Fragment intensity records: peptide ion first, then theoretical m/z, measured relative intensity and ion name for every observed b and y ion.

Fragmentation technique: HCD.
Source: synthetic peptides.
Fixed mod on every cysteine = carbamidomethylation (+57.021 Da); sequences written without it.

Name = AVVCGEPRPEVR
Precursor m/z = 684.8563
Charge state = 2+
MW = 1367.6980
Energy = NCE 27
175.119 (I=34) "y1"
270.181 (I=8) "b3"
274.187 (I=100) "y2"
377.222 (I=61) "y6 2+"
500.283 (I=13) "y4"
599.803 (I=9) "y10 2+"
616.276 (I=18) "b6"
649.338 (I=7) "y11 2+"
753.437 (I=21) "y6"
869.430 (I=14) "b8"
1095.525 (I=87) "b10"
1194.594 (I=16) "b11"

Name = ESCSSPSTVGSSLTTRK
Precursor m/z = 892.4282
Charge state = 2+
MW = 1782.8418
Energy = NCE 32
377.113 (I=7) "b3"
617.344 (I=18) "y12 2+"
705.425 (I=5) "y6"
784.391 (I=7) "y15 2+"
792.457 (I=4) "y7"
849.479 (I=46) "y8"
948.547 (I=20) "y9"
1049.595 (I=12) "y10"
1136.627 (I=7) "y11"
1233.680 (I=100) "y12"
1320.712 (I=7) "y13"
1407.744 (I=15) "y14"

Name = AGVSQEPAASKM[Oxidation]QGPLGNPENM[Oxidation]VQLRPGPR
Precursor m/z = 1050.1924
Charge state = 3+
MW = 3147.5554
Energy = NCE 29
228.134 (I=26) "b3"
315.166 (I=31) "b4"
426.246 (I=20) "y4"
443.225 (I=24) "b5"
572.267 (I=70) "b6"
592.322 (I=14) "y10 2+"
705.370 (I=27) "y12 2+"
790.902 (I=18) "y14 2+"
811.394 (I=11) "b9"
924.481 (I=31) "y17 2+"
988.510 (I=12) "y18 2+"
1026.521 (I=13) "b11"
1169.591 (I=24) "y21 2+"
1289.155 (I=100) "y24 2+"
1353.676 (I=15) "y25 2+"

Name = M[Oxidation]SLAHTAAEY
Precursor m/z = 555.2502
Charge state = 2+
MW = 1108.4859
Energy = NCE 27
182.081 (I=100) "y1"
235.075 (I=16) "b2"
311.124 (I=8) "y2"
329.155 (I=3) "b6 2+"
348.159 (I=9) "b3"
364.673 (I=14) "b7 2+"
382.161 (I=2) "y3"
400.192 (I=25) "b8 2+"
464.713 (I=23) "b9 2+"
554.246 (I=2) "y5"
556.255 (I=10) "b5"
657.302 (I=8) "b6"
691.305 (I=4) "y6"
728.340 (I=24) "b7"
762.342 (I=10) "y7"
799.377 (I=61) "b8"
875.426 (I=9) "y8"
928.419 (I=80) "b9"
962.458 (I=8) "y9"

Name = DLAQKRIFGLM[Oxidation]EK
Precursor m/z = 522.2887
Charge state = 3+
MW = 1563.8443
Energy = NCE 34
147.113 (I=41) "y1"
229.118 (I=55) "b2"
276.155 (I=7) "y2"
300.155 (I=7) "b3"
356.709 (I=4) "b6 2+"
413.251 (I=2) "b7 2+"
423.191 (I=4) "y3"
486.785 (I=1) "b8 2+"
505.279 (I=8) "y8 2+"
569.326 (I=21) "y9 2+"
571.838 (I=3) "b10 2+"
593.296 (I=8) "y5"
633.355 (I=29) "y10 2+"
668.874 (I=100) "y11 2+"
725.416 (I=2) "y12 2+"
740.365 (I=4) "y6"

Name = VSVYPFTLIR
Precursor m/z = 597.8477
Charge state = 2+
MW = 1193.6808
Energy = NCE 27
175.119 (I=2) "y1"
187.108 (I=12) "b2"
286.176 (I=17) "b3"
288.203 (I=1) "y2"
325.205 (I=1) "y5 2+"
373.732 (I=23) "y6 2+"
401.287 (I=1) "y3"
449.239 (I=5) "b4"
455.263 (I=16) "y7 2+"
502.335 (I=2) "y4"
504.797 (I=1) "y8 2+"
546.292 (I=1) "b5"
548.313 (I=1) "y9 2+"
649.403 (I=5) "y5"
746.456 (I=100) "y6"
909.519 (I=32) "y7"
1008.588 (I=12) "y8"
1095.620 (I=7) "y9"

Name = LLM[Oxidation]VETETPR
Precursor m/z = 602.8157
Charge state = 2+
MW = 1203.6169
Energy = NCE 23
175.119 (I=2) "y1"
227.175 (I=24) "b2"
272.172 (I=12) "y2"
373.219 (I=13) "y3"
374.211 (I=33) "b3"
473.279 (I=12) "b4"
489.732 (I=82) "y8 2+"
502.262 (I=9) "y4"
546.274 (I=27) "y9 2+"
602.322 (I=13) "b5"
603.310 (I=100) "y5"
703.370 (I=3) "b6"
732.352 (I=43) "y6"
831.421 (I=55) "y7"
832.412 (I=14) "b7"
933.460 (I=4) "b8"
978.456 (I=51) "y8"
1091.540 (I=2) "y9"

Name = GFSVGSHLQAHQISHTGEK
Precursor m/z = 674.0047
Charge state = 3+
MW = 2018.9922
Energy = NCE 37
147.113 (I=34) "y1"
205.097 (I=100) "b2"
292.129 (I=54) "b3"
333.177 (I=42) "y3"
434.225 (I=59) "y4"
571.283 (I=10) "y5"
658.315 (I=51) "y6"
743.381 (I=27) "y13 2+"
771.400 (I=33) "y7"
815.408 (I=50) "y15 2+"
899.458 (I=48) "y8"
908.458 (I=27) "y17 2+"
984.490 (I=12) "b10"
1036.517 (I=29) "y9"
1107.554 (I=25) "y10"
1235.613 (I=11) "y11"

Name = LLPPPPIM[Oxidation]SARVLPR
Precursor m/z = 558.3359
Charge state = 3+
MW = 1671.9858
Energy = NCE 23
227.175 (I=19) "b2"
324.228 (I=2) "b3"
473.269 (I=1) "y8 2+"
578.337 (I=1) "y10 2+"
595.342 (I=1) "b11 2+"
626.863 (I=23) "y11 2+"
675.390 (I=29) "y12 2+"
723.916 (I=100) "y13 2+"